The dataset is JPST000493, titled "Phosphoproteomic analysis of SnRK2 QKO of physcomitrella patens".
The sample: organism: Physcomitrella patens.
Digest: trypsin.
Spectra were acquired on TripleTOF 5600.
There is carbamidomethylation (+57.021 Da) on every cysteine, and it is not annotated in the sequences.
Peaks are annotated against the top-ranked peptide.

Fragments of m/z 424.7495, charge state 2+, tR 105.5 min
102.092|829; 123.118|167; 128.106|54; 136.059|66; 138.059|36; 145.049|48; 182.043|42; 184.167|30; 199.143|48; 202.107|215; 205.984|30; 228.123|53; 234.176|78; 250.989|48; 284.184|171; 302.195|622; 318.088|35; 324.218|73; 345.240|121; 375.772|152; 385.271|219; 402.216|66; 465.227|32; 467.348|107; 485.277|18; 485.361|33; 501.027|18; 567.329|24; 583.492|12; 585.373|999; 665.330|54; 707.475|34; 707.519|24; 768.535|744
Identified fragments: -
Peptide: no peptide assigned
Precursor neutral mass: 847.484 Da